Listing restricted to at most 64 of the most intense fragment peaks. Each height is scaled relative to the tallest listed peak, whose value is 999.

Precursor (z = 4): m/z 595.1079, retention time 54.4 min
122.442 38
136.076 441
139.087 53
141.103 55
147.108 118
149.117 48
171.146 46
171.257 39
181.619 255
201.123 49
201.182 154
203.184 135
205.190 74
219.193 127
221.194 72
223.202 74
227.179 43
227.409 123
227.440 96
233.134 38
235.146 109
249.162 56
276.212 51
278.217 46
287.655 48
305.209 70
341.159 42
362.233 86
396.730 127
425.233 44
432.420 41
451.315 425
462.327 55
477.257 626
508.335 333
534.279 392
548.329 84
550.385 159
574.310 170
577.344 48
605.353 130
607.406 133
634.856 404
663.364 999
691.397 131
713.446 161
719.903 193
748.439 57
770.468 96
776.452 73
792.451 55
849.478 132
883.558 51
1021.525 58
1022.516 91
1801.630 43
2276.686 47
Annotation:
y_1 +K(itraq8)	451.315
y_2 +V	550.385
y_3 +Y	713.446
b_1 +(itraq8)-G	362.233
b_2 +D	477.257
b_3 +P	574.310
b_5^2 +FK(itraq8)	577.344
b_6^2 +D(cam)	663.364
b_7^2 +I	719.903
b_8^2 +I	776.452
internal K(itraq8)D(cam)	605.353
internal DPFK(itraq8)	792.451
internal PFK(itraq8)D(cam)	849.478
immonium Y	136.076
intact tag	305.209
Proposed peptide: (itraq8)-GDPFK(itraq8)D(cam)IILYVK(itraq8)
Estimated probability: 65%
Alternative assignments: none
Observed mass: 2376.402 Da

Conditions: The material is from Capra hircus. Protein cleavage by trypsin. Recorded on Q Exactive HF.